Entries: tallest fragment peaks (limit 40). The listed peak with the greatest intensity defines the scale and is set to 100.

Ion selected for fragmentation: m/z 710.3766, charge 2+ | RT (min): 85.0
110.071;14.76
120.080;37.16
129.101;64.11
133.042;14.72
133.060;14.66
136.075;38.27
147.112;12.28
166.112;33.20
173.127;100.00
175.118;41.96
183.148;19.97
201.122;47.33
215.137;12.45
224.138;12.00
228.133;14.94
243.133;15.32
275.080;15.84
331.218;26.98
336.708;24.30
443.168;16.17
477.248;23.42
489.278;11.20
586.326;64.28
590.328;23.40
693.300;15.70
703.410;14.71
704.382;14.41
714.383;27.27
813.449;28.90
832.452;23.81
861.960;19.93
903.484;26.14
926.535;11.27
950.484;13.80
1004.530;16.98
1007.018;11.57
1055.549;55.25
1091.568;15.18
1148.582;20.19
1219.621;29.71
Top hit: SIAGSTAEILC[Carbamidomethyl]GLK
Probability correct: 99%
Modified residues: carbamidomethylation on C11
Chemical formula: C60H106N16O21S
Calculated mass: 1418.7439 Da
Mass error: -3.7 ppm
Cleavages seen: 10 of 13
Taxon: Arabidopsis thaliana
Precursor neutral mass: 1418.739 Da
Residues whose order the peaks leave open: S1-I2, C11-L13
Identified fragments:
129.101  y1-H2O
133.042  C(cam) immonium
147.112  y1
173.127  a2
201.122  b2
477.248  y4
590.328  y5
703.410  y6
832.452  y7
903.484  y8
1004.530  y9
1091.568  y10
1148.582  y11
1219.621  y12

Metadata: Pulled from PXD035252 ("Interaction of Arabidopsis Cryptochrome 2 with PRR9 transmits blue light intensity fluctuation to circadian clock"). Origin (species): Arabidopsis thaliana. Conditions of this sample: genotype: PRR9:PRR9-GFP transgenic; material: seedlings; treatment: blue light 40 µmol m-2 s-1; time: 5 h blue light from ZT0 (ZT5); medium: MS medium with 3% sucrose; extract: GFP-Trap immunoprecipitation of PRR9-GFP, on-bead trypsin digest. Proteins were subjected to digestion with trypsin. These are HCD spectra acquired on Orbitrap Fusion Lumos.